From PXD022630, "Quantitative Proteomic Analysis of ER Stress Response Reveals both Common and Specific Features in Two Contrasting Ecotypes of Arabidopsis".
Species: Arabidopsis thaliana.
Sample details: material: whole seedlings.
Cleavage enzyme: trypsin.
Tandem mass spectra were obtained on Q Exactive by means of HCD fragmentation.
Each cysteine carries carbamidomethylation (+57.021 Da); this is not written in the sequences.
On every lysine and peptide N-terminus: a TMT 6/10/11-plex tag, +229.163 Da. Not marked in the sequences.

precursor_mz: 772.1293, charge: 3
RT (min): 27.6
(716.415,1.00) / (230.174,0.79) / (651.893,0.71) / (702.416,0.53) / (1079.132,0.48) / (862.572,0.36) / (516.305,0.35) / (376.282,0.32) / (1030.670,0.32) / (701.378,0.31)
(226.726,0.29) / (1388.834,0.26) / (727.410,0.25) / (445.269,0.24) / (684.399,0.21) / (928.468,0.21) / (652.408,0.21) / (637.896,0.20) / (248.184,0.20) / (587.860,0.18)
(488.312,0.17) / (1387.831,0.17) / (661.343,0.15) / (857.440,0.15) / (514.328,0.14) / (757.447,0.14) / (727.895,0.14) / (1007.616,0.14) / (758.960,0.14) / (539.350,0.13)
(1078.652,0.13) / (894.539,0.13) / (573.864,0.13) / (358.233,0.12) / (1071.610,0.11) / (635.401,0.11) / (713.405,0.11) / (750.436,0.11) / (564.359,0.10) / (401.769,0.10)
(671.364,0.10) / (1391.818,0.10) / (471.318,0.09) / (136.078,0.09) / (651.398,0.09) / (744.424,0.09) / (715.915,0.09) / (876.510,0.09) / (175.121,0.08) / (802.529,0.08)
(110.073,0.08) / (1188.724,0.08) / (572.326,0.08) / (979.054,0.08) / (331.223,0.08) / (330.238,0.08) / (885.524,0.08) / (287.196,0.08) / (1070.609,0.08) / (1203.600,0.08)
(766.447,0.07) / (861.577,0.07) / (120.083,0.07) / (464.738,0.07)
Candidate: TNKPQFQEIIASTK, carrying a sodium ion in place of a proton (+21.982 Da) at an undetermined site - very likely
Organism: Arabidopsis thaliana; Observed mass: 2313.366 Da
Fragment assignments:
  376.28 y1
  564.36 y3
  635.40 y4
  861.58 y6
  331.22 b1
  445.27 b2
  802.53 b3
  401.77 b3(2+)
  514.33 b5(2+)
  587.86 b6(2+)
  651.89 b7(2+)
  727.41 b8(2+)
  766.45 parent-NH3(3+)
  120.08 imm F
  230.17 cleaved tag